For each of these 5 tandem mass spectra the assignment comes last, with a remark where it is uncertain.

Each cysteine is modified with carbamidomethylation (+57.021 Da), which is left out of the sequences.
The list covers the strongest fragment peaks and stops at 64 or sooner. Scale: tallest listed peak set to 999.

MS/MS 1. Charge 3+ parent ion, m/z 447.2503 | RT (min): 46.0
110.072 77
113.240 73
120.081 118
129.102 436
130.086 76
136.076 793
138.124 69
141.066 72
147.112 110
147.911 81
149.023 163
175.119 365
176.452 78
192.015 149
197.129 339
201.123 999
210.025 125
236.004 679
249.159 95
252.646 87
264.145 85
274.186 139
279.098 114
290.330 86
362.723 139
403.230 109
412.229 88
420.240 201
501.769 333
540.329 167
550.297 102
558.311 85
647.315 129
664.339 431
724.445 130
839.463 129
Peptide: [Gln->pyro-Glu]-QLLYDAIKHQK
Confidence in the match: 99%
Calculated mass: 1338.7296 Da; Precursor neutral mass: 1338.729 Da
Assigned peaks: Imm-H at 110.072; y1-H2O at 129.102; y1-NH3 at 130.086; Imm-Y at 136.076; y1 at 147.112; a2 at 197.129; y6(2+) at 362.723; y3 at 412.229; y7(2+) at 420.240; y8(2+) at 501.769; y4 at 540.329; y9(2+) at 558.311; y6 at 724.445; y7 at 839.463

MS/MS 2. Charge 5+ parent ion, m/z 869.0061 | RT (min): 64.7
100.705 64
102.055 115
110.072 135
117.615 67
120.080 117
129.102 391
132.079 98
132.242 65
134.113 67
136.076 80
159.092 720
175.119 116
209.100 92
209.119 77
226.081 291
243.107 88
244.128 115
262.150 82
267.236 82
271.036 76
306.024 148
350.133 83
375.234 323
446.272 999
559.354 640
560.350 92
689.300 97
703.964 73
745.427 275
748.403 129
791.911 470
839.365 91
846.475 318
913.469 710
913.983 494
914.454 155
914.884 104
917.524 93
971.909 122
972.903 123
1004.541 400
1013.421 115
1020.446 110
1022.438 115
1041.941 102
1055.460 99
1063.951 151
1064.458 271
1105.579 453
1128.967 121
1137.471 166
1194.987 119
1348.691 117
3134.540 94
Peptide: MTVAHM[Oxidation]WFDNQIHEADTTENQSGVSFDKTSATWLALSR
Confidence in the match: 55%
Alternatives: M[Oxidation]TVAHMWFDNQIHEADTTENQSGVSFDKTSATWLALSR (35%)
Precursor neutral mass: 4339.994 Da
Assigned peaks, assuming the first: Imm-E at 102.055; Imm-H at 110.072; Imm-F at 120.080; Imm-W at 159.092; y1 at 175.119; int. NQ at 243.107; int. DK at 244.128; y2 at 262.150; int. SFD at 350.133; y3 at 375.234; y4 at 446.272; y5 at 559.354; b11(2+) at 689.300; y6 at 745.427; y13(2+) at 748.403; y14(2+) at 791.911; b21(3+) at 839.365; y7 at 846.475; y17(2+) at 913.469; y8 at 917.524; b16(2+) at 971.909; y9 at 1004.541; b17-H2O(2+) at 1013.421; b8 at 1020.446; b17(2+) at 1022.438; b18-H2O(2+) at 1063.951; b18-NH3(2+) at 1064.458; y10 at 1105.579; b19-NH3(2+) at 1128.967; b19(2+) at 1137.471

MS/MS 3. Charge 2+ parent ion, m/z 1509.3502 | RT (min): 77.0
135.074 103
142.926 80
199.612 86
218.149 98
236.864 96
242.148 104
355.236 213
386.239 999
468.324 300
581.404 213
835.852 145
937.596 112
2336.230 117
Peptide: ILAIGLINEALDEGDAQKTLQALQIPAAK
Confidence in the match: 60%
Precursor neutral mass: 3016.686 Da
Assigned peaks: y2 at 218.149; int. LQ at 242.148; int. LQI at 355.236; y4 at 386.239; b5 at 468.324; b6 at 581.404

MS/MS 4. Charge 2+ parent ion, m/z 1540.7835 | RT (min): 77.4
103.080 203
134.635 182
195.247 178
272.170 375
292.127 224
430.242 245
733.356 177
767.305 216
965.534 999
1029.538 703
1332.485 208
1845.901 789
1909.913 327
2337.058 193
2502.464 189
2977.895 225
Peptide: YQALGAELNVLPFCSQFIPM[Oxidation]EIISAPR
Confidence in the match: 60%
Precursor neutral mass: 3079.552 Da
Assigned peaks: y2 at 272.170; b2 at 292.127; y4 at 430.242; b7 at 733.356; y9-CH4SO at 965.534; y9 at 1029.538

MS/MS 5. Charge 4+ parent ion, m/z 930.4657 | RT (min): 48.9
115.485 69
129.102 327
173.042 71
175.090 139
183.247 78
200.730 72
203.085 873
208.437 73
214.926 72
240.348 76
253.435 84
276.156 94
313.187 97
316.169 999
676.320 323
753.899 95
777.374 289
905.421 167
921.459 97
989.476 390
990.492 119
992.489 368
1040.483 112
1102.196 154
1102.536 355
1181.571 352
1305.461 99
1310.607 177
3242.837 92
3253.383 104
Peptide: AMIVPSSPSKTPEEVSTPAEEEKLYLQTPTSSER
Confidence in the match: 60%
Precursor neutral mass: 3717.834 Da
Assigned peaks: a2 at 175.090; b2 at 203.085; int. PSK at 313.187; b3 at 316.169; y6 at 676.320; y7 at 777.374; y8 at 905.421; y17(2+) at 989.476; y30(3+) at 1102.196; y30(3+) M+1 at 1102.536; y10 at 1181.571; y23(2+) at 1310.607

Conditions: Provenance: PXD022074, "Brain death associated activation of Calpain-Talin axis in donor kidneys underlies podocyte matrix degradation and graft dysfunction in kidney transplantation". The origin of the sample is Homo sapiens. Biopsies homogenised in RIPA with inhibitors; pools of five per outcome separated by SDS-PAGE, lanes cut into horizontal slices, in-gel reduction, alkylation and trypsin digestion; nano-UHPLC-MS/MS on Q Exactive HF, label-free. The enzyme used for digestion was trypsin. The mass spectrometer used for acquisition was Q Exactive HF.